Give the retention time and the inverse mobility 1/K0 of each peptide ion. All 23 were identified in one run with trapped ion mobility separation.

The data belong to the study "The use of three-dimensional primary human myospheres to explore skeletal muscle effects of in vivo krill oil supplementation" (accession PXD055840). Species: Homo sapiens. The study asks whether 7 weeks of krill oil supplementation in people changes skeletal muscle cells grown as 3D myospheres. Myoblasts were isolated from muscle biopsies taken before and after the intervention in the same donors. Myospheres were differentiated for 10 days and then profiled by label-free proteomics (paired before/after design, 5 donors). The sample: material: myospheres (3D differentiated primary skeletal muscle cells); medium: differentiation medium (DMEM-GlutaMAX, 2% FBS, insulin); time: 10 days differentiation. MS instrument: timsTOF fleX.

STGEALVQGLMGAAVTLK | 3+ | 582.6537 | 40.8 min | 0.867
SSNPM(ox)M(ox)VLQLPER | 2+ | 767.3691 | 24.8 min | 0.982
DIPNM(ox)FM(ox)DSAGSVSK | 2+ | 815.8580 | 22.0 min | 1.005
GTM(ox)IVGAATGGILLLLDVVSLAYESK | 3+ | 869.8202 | 42.2 min | 1.127
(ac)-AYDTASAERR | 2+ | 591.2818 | 15.3 min | 0.861
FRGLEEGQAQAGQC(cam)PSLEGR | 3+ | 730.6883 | 19.7 min | 0.858
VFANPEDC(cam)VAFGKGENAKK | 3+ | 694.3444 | 19.5 min | 0.909
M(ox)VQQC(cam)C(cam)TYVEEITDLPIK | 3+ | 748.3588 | 34.9 min | 0.929
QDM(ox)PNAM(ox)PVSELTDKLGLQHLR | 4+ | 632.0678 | 31.2 min | 0.877
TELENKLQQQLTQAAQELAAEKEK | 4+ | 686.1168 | 35.1 min | 0.906
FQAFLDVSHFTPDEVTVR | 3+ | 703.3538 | 35.0 min | 0.863
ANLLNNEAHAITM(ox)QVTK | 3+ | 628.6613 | 25.6 min | 0.868
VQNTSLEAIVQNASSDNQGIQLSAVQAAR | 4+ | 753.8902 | 35.4 min | 0.985
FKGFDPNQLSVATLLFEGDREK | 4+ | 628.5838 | 38.1 min | 0.888
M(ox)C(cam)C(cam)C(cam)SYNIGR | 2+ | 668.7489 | 12.8 min | 0.899
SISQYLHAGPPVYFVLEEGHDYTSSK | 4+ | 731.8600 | 35.1 min | 0.996
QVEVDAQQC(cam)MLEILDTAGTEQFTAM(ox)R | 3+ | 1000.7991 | 41.8 min | 1.155
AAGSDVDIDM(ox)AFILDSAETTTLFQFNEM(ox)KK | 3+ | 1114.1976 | 41.3 min | 1.190
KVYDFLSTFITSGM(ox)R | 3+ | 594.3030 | 36.9 min | 0.865
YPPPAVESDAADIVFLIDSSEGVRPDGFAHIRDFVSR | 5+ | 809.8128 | 41.9 min | 0.966
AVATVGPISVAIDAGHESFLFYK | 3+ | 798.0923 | 39.2 min | 0.987
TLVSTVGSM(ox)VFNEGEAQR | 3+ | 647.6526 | 30.5 min | 0.908
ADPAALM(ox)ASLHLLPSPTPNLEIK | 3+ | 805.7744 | 36.2 min | 0.997